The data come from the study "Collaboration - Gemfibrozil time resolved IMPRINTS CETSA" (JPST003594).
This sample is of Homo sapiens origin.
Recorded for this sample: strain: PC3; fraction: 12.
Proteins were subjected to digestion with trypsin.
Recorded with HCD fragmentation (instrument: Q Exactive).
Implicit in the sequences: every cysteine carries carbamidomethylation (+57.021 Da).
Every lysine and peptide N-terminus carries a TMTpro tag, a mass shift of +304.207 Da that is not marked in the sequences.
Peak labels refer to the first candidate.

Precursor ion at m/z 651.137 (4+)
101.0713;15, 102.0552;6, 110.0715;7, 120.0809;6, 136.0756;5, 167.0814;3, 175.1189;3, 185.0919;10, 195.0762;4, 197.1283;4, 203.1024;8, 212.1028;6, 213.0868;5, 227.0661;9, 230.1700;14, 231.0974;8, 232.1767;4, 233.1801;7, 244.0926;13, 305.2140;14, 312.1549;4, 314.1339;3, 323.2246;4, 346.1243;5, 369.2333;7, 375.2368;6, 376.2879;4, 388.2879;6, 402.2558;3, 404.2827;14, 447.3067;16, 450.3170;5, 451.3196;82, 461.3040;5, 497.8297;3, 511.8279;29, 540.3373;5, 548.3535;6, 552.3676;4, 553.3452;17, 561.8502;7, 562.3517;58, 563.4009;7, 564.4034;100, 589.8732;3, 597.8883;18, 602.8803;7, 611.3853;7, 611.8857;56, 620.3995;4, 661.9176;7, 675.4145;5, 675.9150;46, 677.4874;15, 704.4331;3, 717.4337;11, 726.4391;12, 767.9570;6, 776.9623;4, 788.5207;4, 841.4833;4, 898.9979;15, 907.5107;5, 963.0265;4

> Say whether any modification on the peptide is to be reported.
None.

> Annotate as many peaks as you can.
m/z 451.32: y1+
m/z 564.40: y2+
m/z 677.49: y3+
m/z 404.28: b1+
m/z 461.30: b2+
m/z 447.31: b3++
m/z 511.83: b4++
m/z 562.35: b5++
m/z 611.89: b6++
m/z 675.92: b7++
m/z 726.44: b8++
m/z 776.96: b9++
m/z 841.48: b10++
m/z 899.00: b11++
m/z 963.03: b12++
m/z 788.52: y4-NH3+
m/z 553.35: b5-H2O++
m/z 602.88: b6-H2O++
m/z 717.43: b8-H2O++
m/z 767.96: b9-H2O++
m/z 376.29: a1+
m/z 185.09: internal TT-H2O
m/z 203.10: internal TT
m/z 213.09: internal ET-H2O
m/z 231.10: internal ET
m/z 244.09: internal DQ
m/z 346.12: internal TED
m/z 101.07: immonium Q
m/z 102.06: immonium E
m/z 305.21: whole tag

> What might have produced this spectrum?
VGKETVQTTEDQILK 0.99

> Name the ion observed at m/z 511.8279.
The peak at m/z 511.8279 is the ion b4++, which here means the first 4 residues (VGKE), charge 2+.

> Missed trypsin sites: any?
1 missed, following K3.

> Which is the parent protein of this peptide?
Vinculin (VCL, P18206), residues 57 to 71.

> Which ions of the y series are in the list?
y1, y2 and y3.